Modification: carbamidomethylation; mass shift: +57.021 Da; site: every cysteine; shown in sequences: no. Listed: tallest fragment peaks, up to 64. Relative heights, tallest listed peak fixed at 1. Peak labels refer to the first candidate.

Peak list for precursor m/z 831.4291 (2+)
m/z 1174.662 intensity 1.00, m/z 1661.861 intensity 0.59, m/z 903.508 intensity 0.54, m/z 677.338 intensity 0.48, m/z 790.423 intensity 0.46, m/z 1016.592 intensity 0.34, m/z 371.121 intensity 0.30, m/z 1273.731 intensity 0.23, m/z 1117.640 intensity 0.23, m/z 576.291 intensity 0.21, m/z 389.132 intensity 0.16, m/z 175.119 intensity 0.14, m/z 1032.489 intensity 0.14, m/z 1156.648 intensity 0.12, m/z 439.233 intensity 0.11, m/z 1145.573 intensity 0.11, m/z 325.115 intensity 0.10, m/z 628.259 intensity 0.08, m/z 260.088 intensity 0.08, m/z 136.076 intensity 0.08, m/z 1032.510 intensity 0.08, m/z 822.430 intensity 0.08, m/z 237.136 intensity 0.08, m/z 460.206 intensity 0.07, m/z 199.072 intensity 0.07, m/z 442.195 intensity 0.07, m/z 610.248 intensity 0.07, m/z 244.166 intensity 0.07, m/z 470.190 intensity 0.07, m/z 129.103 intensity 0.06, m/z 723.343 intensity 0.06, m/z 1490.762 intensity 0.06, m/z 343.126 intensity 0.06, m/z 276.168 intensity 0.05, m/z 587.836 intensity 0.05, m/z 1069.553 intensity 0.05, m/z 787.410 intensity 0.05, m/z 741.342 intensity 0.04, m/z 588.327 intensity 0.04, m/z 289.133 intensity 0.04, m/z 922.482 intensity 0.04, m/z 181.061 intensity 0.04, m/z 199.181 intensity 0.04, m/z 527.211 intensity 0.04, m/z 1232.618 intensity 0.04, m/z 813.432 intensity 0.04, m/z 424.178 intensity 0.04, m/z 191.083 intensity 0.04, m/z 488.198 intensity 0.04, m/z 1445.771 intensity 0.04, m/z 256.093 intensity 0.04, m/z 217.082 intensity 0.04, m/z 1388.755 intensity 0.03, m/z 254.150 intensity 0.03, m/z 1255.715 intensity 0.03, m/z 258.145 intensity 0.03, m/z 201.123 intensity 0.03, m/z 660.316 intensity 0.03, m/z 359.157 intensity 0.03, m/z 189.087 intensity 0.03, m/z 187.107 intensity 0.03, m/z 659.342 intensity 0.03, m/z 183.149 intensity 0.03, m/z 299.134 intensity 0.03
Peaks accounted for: y1+ +R (175.119) | y2+ +T (276.168) | y3+ +Y (439.233) | y4+ +H (576.291) | y5+ +T (677.338) | y6+ +I (790.423) | y7+ +L (903.508) | y8+ +L (1016.592) | y9+ +T (1117.640) | y10+ +G (1174.662) | y10++ (587.836) | y11+ +V (1273.731) | y12+ +D (1388.755) | y13+ +G (1445.771) | b2+ +ES (217.082) | b4+ +GD (389.132) | b5+ +V (488.198) | y5-NH3+ (660.316) | y10-H2O+ (1156.648) | y11-H2O+ (1255.715) | b2-H2O+ (199.072) | b3-H2O+ (256.093) | b4-H2O+ (371.121) | b5-H2O+ (470.190) | b6-H2O+ (527.211) | b7-H2O+ (628.259) | b8-H2O+ (741.342) | a2+ (189.087) | a5+ (460.206) | prec-H2O++ (822.430) | prec+ (1661.861) | int. VGT (258.145) | int. SGD (260.088) | int. SGDV (359.157) | imm. Y (136.076)
First choice: ESGDVGTLLITHYTR (prob. 0.99)
Formula: C72H116N20O25; Precursor error: +1.0 ppm; Explained intensity: 79%; Source protein: ABC transporter domain-containing protein (SRIMR7_31535, A0ABY3Z8R0); Precursor neutral mass: 1660.844 Da; Order taken from the database: E1-S2

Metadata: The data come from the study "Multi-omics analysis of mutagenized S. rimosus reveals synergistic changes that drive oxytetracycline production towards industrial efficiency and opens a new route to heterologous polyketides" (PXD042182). The sample comes from Streptomyces rimosus subsp. rimosus. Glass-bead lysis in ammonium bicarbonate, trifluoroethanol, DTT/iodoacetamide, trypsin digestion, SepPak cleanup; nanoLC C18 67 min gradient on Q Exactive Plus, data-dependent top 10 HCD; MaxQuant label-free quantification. Sample conditions: material: cells. The protease used was trypsin. Multiply charged fragments may be listed at their singly charged m/z, since the data were charge-deconvoluted.